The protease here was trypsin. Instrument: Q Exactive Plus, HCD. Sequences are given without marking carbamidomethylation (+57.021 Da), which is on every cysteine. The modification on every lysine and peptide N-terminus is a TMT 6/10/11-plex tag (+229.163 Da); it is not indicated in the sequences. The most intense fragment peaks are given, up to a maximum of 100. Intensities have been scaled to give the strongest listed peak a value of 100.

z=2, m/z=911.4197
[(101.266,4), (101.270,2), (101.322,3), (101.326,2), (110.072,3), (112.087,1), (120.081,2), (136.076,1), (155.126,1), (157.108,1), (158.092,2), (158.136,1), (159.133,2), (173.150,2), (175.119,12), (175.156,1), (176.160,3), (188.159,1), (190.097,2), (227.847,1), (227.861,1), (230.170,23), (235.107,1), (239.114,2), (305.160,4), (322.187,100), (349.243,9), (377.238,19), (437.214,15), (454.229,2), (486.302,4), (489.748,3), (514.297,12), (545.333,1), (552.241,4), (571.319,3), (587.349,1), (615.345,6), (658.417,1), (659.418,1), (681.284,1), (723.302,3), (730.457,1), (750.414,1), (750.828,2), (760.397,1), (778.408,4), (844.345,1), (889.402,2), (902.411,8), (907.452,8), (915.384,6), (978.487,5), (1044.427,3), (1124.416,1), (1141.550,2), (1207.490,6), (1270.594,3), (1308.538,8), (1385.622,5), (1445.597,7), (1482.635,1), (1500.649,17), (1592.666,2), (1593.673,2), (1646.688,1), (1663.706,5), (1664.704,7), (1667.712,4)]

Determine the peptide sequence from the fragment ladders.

The precursor has m/z 911.4197 and charge 2+, which gives a neutral mass of 1820.825 Da.

y series, reading in from the C-terminus, initial value water plus a proton (19.018):
y1 175.119: +156.101 = R
y2 322.187: +147.068 = F
y3 437.214: +115.027 = D
y4 552.241: +115.027 = D
y5 681.284: +129.043 = E
y6 844.345: +163.061 = Y
y7 915.384: +71.039 = A
y8 1044.427: +129.043 = E
y9 1207.490: +163.063 = Y
y10 1308.538: +101.048 = T
y11 1445.597: +137.059 = H
Last y ion to whole peptide (MH+): 376.24 = F with the terminal +229.16

b ions read from the N-terminal end; the starting point is a proton (1.007):
b1 377.238: +376.231 = F with the terminal +229.16
b2 514.297: +137.059 = H
b3 615.345: +101.048 = T
b4 778.408: +163.063 = Y
b5 907.452: +129.044 = E
b6 978.487: +71.035 = A
b7 1141.550: +163.063 = Y
b8 1270.594: +129.044 = E
b9 1385.622: +115.028 = D
b10 1500.649: +115.027 = D
Last b ion to MH+ minus water: 303.17 = possibly F + R (order not shown)

FHTYEAYEDDFR, calculated mass 1820.821 Da, is the peptide that was matched.

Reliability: near certain
Ion assignments: 175.119 = y1 | 322.187 = y2 | 437.214 = y3 | 552.241 = y4 | 681.284 = y5 | 844.345 = y6 | 915.384 = y7 | 1044.427 = y8 | 1207.490 = y9 | 1308.538 = y10 | 1445.597 = y11 | 723.302 = y11++ | 377.238 = b1 | 514.297 = b2 | 615.345 = b3 | 778.408 = b4 | 907.452 = b5 | 978.487 = b6 | 489.748 = b6++ | 1141.550 = b7 | 1270.594 = b8 | 1385.622 = b9 | 1500.649 = b10 | 750.828 = b10++ | 157.108 = y1-H2O | 158.092 = y1-NH3 | 305.160 = y2-NH3 | 760.397 = b4-H2O | 1482.635 = b10-H2O | 349.243 = a1 | 486.302 = a2 | 587.349 = a3 | 750.414 = a4 | 902.411 = parent-H2O++ | 235.107 = AY internal | 239.114 = HT internal | 110.072 = Imm-H | 112.087 = Imm-R-NH3 | 120.081 = Imm-F | 136.076 = Imm-Y | 230.170 = intact tag